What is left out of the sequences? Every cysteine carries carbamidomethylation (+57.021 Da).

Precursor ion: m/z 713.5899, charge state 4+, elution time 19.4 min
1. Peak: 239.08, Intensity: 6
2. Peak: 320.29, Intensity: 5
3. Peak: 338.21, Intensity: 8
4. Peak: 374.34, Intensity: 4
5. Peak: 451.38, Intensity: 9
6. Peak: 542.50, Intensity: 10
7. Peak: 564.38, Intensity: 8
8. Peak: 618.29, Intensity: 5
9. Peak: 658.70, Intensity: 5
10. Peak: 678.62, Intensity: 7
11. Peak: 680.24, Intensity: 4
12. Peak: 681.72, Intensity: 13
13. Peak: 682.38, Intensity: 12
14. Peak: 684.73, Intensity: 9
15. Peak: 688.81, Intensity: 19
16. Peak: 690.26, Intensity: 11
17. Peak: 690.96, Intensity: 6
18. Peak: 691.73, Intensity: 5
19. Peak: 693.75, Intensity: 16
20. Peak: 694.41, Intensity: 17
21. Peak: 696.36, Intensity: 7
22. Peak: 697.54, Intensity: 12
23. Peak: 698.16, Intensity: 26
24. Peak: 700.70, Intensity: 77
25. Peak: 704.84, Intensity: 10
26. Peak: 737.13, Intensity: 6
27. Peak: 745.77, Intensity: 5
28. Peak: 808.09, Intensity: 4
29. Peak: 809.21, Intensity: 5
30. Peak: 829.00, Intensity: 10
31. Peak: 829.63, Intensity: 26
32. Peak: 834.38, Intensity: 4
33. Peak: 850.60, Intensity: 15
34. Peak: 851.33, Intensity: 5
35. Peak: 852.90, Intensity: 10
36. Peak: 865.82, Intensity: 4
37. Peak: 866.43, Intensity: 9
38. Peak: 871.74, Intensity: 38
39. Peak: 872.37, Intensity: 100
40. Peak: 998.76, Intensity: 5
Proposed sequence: THGAPTDEVRHVGDM(+15.99)GNVKTDEN(+0.98)GVAK
Posterior probability: 70%
Measured neutral mass: 2850.330 Da
Assigned peaks: {"239.08": "b2", "374.34": "y4", "618.29": "y6", "680.24": "b7", "690.26": "y13²⁺", "737.13": "b14²⁺", "809.21": "b8", "834.38": "y8", "852.90": "y24³⁺", "871.74": "y25³⁺"}

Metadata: The origin of the sample is Saccharomyces cerevisiae. Sample details: material: whole cells; medium: SD medium pH 4.0 with arginine and lysine; time: 1 h; extract: SDS-PAGE gel slice, trypsin digest; silac mix: light untreated control and heavy 1 mM NaNO2. Cleaved with trypsin. Acquired on LTQ Orbitrap with CID. Fragment masses are of low resolution, good to about 0.5 m/z.